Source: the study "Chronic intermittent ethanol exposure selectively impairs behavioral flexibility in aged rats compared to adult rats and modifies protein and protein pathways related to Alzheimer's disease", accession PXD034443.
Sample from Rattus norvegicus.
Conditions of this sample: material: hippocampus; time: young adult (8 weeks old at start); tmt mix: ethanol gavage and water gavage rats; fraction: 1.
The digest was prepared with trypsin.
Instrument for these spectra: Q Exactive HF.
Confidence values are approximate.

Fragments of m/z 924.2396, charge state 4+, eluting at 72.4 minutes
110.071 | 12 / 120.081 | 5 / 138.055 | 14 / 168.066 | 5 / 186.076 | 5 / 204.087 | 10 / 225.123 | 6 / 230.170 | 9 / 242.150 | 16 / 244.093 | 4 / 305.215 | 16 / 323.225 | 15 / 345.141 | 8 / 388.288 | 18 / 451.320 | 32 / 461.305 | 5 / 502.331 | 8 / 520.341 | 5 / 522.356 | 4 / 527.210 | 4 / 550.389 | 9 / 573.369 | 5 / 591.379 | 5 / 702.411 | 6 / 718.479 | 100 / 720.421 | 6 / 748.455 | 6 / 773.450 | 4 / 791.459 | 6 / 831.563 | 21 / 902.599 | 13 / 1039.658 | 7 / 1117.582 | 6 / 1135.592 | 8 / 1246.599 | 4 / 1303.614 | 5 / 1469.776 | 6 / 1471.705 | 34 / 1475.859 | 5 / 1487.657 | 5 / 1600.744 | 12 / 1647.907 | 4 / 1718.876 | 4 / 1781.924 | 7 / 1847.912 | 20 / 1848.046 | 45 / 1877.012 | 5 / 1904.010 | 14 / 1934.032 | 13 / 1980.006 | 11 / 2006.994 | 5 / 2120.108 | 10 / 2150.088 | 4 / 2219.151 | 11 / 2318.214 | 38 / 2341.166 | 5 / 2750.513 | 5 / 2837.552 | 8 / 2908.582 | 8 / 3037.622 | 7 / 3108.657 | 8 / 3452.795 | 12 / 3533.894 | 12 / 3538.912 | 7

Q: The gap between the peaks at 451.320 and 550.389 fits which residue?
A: A residue mass of 99.068, that of valine (V), matches the observed gap of 99.069.

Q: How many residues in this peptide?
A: Peptide length = 29 residues.

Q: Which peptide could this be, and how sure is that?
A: LQTDQAEASK[+304.2071]PTWGTQGDFSTTHALPAVK[+304.2071]
Confidence: 99%

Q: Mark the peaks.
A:
110.071  immonium H
120.081  immonium F
225.123  b2-NH3
242.150  b2
244.093  internal-DQ
305.215  cleaved tag
345.141  internal-QTD
451.320  y1
502.331  internal-SK[+304.2071]-H2O
520.341  internal-SK[+304.2071]
550.389  y2
573.369  internal-ASK[+304.2071]-H2O
591.379  internal-ASK[+304.2071]
718.479  y4
720.421  internal-EASK[+304.2071]
831.563  y5
902.599  y6
1039.658  y7
1475.859  y11
1647.907  y13
1781.924  y28-H2O(2+)
1877.012  y15
1934.032  y16
2120.108  y17
2318.214  y19
2750.513  y20
2837.552  y21
2908.582  y22
3037.622  y23
3108.657  y24
3452.795  y27

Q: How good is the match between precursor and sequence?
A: Referenced to the computed m/z of 924.2397, the error is -0.1 ppm.

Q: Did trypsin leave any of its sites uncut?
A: Zero.

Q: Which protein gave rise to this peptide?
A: Calcium-dependent secretion activator 1 (Cadps, Q62717), residues 429 to 457.

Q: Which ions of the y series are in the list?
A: y1, y2, y4, y5, y6, y7, y11, y13, y15, y16, y17, y19, y20, y21, y22, y23, y24 and y27.